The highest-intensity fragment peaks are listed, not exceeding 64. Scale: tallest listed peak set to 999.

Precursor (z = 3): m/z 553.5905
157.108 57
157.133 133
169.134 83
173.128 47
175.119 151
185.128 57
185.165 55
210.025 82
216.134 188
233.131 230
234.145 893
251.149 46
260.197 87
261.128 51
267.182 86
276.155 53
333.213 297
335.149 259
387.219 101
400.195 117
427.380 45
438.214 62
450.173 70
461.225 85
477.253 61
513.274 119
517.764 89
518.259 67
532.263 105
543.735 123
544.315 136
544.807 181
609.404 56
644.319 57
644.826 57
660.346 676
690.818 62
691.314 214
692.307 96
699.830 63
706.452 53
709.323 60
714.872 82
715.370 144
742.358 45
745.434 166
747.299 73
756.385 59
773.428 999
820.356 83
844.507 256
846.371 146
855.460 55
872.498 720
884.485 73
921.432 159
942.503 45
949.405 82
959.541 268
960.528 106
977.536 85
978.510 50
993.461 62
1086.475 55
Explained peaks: 157.11 y1-H2O, 175.12 y1, 233.13 a2, 261.13 b2, 335.15 y2, 450.17 y3, 532.26 prec-CH4SO+++, 543.74 y8++, 690.82 y11-H2O++, 691.31 y11-NH3++, 692.31 y5, 699.83 y11++, 820.36 y6, 949.41 y7, 1086.48 y8
Likeliest peptide: M[Oxidation]LQALHEQEIDC[Carbamidomethyl]R
Est. probability: 99%
Formula: C67H111N21O24S2
Calculated mass: 1657.7552 Da
Error: -3.3 ppm
Share of listed intensity explained: 18%
Cleavages seen: 8 of 12
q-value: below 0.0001
Probably mixed in: RQDLFIVSK (2+, m/z 553.32): 234.15 y2, 333.21 y3, 400.20 b3, 660.35 b5, 706.45 y6, 773.43 b6, 872.50 b7

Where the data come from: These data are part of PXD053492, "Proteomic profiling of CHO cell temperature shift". Sample source (organism): Cricetulus griseus. Sample details: strain: CHO-K1 (monoclonal antibody producing); material: cells; medium: SFM-II; treatment: 37 °C (no shift). The protease used was trypsin. How were the spectra acquired? On Orbitrap Eclipse, using HCD.